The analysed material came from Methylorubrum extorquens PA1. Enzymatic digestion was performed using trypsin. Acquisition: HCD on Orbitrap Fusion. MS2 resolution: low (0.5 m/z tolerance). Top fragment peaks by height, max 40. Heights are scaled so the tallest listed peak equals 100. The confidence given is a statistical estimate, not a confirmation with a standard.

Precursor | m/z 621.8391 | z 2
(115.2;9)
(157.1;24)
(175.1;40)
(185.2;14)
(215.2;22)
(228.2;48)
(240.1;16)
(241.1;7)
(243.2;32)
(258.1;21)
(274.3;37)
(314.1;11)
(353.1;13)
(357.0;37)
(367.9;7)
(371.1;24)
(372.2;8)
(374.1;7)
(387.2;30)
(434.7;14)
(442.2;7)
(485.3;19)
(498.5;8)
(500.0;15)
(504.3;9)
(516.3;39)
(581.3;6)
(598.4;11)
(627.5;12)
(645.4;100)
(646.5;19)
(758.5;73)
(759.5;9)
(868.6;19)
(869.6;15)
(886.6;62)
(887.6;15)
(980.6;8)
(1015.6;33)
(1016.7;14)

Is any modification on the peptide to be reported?
Yes, modified as follows: carbamylation on the N-terminus.

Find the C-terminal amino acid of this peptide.
Arginine (R).

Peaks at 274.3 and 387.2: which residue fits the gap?
Gap of 112.9 observed, consistent with residue mass 113.1 for leucine or isoleucine (L/I).

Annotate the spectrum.
| m/z | ion |
|---|---|
| 115.2 | b1 |
| 157.1 | y1-H2O |
| 175.1 | y1 |
| 228.2 | b2 |
| 274.3 | y2 |
| 387.2 | y3 |
| 434.7 | y7-H2O^2 |
| 485.3 | b4 |
| 498.5 | y4-H2O |
| 516.3 | y4 |
| 581.3 | b5-NH3 |
| 598.4 | b5 |
| 627.5 | y5-H2O |
| 645.4 | y5 |
| 646.5 | y5 isotope |
| 758.5 | y6 |
| 759.5 | y6 isotope |
| 868.6 | y7-H2O |
| 886.6 | y7 |
| 887.6 | y7 isotope |
| 1015.6 | y8 |
| 1016.7 | y8 isotope |

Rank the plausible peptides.
[Carbamyl]-ALEQLEEIVR - 0.90

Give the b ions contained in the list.
b1, b2, b4 and b5.

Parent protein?
Exodeoxyribonuclease 7 small subunit (xseB, A0A1S1P5D5), residues 22 to 31.